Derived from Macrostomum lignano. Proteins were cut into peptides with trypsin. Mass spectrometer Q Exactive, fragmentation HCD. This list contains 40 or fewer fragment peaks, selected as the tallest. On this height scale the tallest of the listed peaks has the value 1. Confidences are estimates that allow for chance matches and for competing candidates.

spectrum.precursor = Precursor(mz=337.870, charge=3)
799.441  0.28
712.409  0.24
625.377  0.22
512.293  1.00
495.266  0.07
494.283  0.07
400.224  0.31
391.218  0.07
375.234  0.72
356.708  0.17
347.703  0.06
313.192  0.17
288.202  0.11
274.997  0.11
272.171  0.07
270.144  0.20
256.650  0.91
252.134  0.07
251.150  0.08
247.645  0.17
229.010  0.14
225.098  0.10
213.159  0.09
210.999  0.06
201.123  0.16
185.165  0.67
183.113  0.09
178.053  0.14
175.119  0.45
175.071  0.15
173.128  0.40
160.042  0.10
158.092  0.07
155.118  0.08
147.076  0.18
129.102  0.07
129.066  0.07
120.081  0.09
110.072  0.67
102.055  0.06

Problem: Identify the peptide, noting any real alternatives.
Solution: VLSSIHSLR, high

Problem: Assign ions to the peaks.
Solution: immonium H 110.072, SS-CO internal 147.076, y1-NH3 158.092, LS-CO internal 173.128, SS internal 175.071, y1 175.119, LS-H2O internal 183.113, a2 185.165, LS internal 201.123, b2 213.159, HS internal 225.098, y4-H2O++ 247.645, IH internal 251.150, y4++ 256.650, y2 288.202, y5++ 313.192, y6-H2O++ 347.703, y6++ 356.708, y3 375.234, y7-H2O++ 391.218, y7++ 400.224, y4-H2O 494.283, y4-NH3 495.266, y4 512.293, y5 625.377, y6 712.409, y7 799.441